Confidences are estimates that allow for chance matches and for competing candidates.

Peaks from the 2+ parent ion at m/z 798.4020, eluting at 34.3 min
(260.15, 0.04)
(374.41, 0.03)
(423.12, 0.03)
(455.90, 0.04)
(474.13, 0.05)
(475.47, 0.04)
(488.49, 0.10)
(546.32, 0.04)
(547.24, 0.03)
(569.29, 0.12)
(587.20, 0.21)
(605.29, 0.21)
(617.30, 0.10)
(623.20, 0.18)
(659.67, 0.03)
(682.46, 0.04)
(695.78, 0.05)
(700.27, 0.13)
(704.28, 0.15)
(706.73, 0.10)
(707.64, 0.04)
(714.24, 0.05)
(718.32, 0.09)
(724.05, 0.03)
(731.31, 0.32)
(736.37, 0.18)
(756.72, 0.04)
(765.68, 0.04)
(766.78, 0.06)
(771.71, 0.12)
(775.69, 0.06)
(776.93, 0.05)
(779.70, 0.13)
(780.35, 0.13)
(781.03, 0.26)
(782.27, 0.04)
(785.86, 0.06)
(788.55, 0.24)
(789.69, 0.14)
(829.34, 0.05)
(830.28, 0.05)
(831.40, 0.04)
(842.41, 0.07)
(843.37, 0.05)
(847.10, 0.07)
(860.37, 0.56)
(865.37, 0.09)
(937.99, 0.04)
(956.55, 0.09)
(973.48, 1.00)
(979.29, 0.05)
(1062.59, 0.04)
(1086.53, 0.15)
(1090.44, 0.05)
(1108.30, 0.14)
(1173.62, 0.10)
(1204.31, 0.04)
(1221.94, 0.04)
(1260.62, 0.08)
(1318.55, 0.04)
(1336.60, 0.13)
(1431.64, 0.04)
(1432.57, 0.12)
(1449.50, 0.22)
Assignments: {"y2 +LK": 260.15, "y5 +ENN": 617.30, "y6 +N": 731.31, "y7 +E": 860.37, "y8 +I": 973.48, "y9 +I": 1086.53, "y10 +S": 1173.62, "y10^2+": 587.20, "y11 +S": 1260.62, "y12^2+ +F": 704.28, "b4": 423.12, "b6 +SI": 623.20, "b7 +I": 736.37, "b8 +E": 865.37, "b12": 1336.60, "y6-17": 714.24, "y7-18": 842.41, "b6-18": 605.29, "b7-18": 718.32, "b10-18": 1090.44, "b12-18": 1318.55, "b13-18": 1431.64, "b13-17": 1432.57}
Peptide candidates:
  STFSSIIENENNLK	99%
Modifications: none; Molecular formula: C68H110N18O26; Share of listed intensity explained: 56%; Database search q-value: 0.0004; Source protein: Outer membrane efflux protein (CLNEO_01580, A0A136WHP3); Residues: 137-150; Species: Anaerotignum neopropionicum; Residues the ladder does not order: S1-T2, E10-N12, L13-K14

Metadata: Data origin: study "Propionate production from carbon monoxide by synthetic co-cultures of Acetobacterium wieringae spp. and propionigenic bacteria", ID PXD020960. Species in the dataset: Acetobacterium wieringae and Anaerotignum neopropionicum DSM 3847. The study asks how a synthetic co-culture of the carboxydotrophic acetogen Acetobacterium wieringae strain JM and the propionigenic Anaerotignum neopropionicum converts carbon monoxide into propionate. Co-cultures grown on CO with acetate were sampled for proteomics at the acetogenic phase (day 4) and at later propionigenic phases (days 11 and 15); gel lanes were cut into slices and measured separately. The sample: strain: Acetobacterium wieringae strain JM + Anaerotignum neopropionicum DSM 3847; material: cell pellet; treatment: carbon monoxide with 20 mM acetate; medium: basal medium with 1 mM formate, 0.1 g/L yeast extract, 20 mM acetate, CO/N2/CO2 (50:30:20) headspace; time: day 15; extract: SDS lysate, in-gel trypsin digest; fraction: gel slice 2. Cleaved with trypsin. Instrument and fragmentation method: LTQ Orbitrap, CID. The fragment scans are low resolution (about ±0.5 m/z).